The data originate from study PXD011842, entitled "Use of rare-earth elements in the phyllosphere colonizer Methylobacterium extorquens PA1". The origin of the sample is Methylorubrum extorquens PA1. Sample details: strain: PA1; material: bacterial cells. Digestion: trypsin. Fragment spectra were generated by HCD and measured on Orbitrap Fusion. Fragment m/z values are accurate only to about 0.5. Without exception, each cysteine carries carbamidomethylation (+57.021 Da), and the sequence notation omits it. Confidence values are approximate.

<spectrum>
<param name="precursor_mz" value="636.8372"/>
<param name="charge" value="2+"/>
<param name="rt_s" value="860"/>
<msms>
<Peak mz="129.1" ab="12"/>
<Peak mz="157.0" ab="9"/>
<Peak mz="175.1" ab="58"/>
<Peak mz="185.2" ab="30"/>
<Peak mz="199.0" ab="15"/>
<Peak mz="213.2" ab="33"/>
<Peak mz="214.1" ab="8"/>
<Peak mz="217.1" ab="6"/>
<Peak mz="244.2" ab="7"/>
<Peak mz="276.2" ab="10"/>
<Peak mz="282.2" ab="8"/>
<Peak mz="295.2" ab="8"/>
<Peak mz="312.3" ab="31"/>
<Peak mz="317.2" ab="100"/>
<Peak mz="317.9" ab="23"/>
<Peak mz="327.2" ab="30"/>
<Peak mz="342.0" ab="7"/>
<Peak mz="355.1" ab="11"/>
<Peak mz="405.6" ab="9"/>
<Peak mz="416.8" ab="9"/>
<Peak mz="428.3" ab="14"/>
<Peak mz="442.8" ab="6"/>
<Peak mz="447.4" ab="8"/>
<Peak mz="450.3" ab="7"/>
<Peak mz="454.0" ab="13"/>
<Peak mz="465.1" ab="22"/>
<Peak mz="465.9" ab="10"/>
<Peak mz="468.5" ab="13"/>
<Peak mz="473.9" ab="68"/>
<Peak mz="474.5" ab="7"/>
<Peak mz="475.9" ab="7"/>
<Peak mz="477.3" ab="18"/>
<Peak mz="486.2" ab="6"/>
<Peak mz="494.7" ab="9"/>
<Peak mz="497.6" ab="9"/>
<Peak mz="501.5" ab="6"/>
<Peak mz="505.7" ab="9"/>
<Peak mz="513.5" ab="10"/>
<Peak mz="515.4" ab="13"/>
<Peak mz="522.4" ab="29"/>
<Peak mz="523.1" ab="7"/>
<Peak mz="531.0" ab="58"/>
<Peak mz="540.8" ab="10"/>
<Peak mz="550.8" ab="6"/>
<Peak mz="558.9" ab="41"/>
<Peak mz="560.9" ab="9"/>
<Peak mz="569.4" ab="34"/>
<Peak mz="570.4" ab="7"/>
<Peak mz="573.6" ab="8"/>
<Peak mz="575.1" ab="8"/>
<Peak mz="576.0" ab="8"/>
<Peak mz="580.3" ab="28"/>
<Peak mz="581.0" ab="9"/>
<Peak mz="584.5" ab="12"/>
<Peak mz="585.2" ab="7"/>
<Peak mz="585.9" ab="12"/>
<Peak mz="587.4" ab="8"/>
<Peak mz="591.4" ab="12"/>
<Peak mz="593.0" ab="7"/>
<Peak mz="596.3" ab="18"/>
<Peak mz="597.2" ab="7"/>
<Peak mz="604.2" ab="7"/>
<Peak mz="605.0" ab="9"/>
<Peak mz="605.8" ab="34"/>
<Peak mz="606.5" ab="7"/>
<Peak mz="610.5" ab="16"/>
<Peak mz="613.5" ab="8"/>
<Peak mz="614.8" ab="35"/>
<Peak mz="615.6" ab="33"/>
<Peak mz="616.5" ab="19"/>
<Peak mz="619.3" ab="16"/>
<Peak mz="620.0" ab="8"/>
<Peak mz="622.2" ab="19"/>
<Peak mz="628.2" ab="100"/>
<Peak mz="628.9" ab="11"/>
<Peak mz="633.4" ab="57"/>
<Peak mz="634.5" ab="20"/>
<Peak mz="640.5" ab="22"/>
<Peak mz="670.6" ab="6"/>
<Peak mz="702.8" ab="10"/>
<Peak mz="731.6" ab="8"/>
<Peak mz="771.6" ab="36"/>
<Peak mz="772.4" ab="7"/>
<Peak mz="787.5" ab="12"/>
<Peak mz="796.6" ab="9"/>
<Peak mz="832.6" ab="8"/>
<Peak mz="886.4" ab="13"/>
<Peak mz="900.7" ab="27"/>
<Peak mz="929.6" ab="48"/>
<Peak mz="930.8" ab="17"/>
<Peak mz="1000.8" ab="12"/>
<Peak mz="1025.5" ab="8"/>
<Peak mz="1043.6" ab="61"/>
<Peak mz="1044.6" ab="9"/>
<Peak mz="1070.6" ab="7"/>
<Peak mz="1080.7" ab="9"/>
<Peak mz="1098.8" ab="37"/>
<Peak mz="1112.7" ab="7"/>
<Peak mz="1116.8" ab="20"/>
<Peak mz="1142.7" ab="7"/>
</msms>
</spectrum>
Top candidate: IVNPTDRNSTR
P(correct): 99%
Chemical formula: C51H89N19O19 | Precursor error: +1.3 ppm | Bond coverage: 6 of 10 | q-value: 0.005 | From protein: Arginine--tRNA ligase (argS, A9W7L3) | Position in protein: 546-556 | Order taken from the database: I1-V2, P4-D6, N8-S9
Matched peaks: y1 = 175.1; a2 = 185.2; b2 = 213.2; y2 = 276.2; y5 2+ = 317.2; b3 = 327.2; y8 2+ = 473.9; y4 = 477.3; y9 2+ = 531.0; prec-H2O 2+ = 628.2; y5 = 633.4; y5 isotope = 634.5; b6 = 640.5; b7 = 796.6; y7-NH3 = 832.6; a10 = 1070.6; b10-H2O = 1080.7; b10 = 1098.8; y10-NH3 = 1142.7